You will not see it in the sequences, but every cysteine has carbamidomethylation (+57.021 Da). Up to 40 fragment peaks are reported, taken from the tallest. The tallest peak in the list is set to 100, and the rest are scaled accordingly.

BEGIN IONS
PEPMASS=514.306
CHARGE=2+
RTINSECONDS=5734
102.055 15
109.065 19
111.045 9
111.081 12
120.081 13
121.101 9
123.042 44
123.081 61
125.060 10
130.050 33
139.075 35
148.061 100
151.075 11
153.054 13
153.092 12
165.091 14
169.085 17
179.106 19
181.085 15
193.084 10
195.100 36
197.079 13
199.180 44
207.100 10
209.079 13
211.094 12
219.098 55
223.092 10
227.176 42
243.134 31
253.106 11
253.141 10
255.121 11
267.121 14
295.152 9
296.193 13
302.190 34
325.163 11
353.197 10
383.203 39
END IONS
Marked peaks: y1 = 148.06; y2 = 219.10; b2 = 227.18; y1-H2O = 130.05; a2 = 199.18; immonium E = 102.06
Best candidate: ILLEVLGAAE
Confidence: highly likely
Close rivals: none
Modifications: none
Monoisotopic mass: 1026.5961 Da
Cleavages seen: 3 of 9
Species: Phaeodactylum tricornutum
Neutral mass: 1026.597 Da
Stretches of unproven order: L3-A8

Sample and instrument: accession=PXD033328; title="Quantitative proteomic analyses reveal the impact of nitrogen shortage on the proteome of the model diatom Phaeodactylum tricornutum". Organism(s): Phaeodactylum tricornutum. The study provides a reference proteome of the model diatom Phaeodactylum tricornutum under nitrogen shortage. Cells were grown for 7 days in triplicate flasks in nitrogen-rich (10N10P) or nitrate-free (00N10P) artificial seawater medium, and proteomes were compared by label-free quantitative proteomics. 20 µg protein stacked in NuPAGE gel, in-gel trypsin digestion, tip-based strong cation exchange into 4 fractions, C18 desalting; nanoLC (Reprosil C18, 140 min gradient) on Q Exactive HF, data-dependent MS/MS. Recorded for this sample: strain: Pt1 CCMP2561; material: cells; time: 7 days. Peptides were generated by digestion with trypsin. Instrument and fragmentation method: Q Exactive HF, HCD.